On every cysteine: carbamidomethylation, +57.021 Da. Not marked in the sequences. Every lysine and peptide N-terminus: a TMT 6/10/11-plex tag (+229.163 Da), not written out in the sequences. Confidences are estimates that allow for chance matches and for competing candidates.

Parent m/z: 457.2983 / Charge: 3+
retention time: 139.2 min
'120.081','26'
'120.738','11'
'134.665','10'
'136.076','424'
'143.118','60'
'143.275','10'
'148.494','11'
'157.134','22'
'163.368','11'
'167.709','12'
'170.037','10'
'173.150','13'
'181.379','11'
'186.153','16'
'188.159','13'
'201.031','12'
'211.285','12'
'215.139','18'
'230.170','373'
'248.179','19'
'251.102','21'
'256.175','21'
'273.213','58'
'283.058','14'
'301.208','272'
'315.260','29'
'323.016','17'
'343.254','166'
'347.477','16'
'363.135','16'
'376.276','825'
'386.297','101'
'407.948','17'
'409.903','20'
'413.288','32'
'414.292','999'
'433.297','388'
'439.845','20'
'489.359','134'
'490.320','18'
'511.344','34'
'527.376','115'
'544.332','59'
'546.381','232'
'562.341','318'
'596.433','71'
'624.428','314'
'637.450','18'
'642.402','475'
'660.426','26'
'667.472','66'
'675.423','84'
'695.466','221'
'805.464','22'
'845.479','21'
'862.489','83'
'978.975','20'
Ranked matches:
1) AIPLALEGK, firm
Formula: C58[13C]8H114N12[15N]2O16
Calculated mass: 1368.8746 Da
Mass error: -1.1 ppm
Explained intensity: 65%
Bonds covered: 8 of 8
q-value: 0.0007
Protein match: Probable ATP-dependent RNA helicase DDX56 (DDX56, Q9NY93)
Residues: 37-45
Species: Homo sapiens
Measured neutral mass: 1368.873 Da
Peak assignments: {"y1": 376.28, "y2": 433.30, "y3": 562.34, "y4": 675.42, "b1": 301.21, "b2": 414.29, "b3": 511.34, "b4": 624.43, "b5": 695.47, "y3-H2O": 544.33, "a1": 273.21, "a2": 386.30, "a4": 596.43, "a5": 667.47, "cleaved tag": 230.17}

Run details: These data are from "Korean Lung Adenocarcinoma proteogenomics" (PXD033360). Origin (species): Homo sapiens. Conditions of this sample: material: lung tissue; clinical group: never-smoker lung adenocarcinoma without EGFR or ALK alteration; extract: tryptic peptides, high-pH reversed-phase fraction, global proteome; fraction: 12. The sample was digested using trypsin. The mass spectrometer used was Q Exactive, with HCD as the fragmentation method.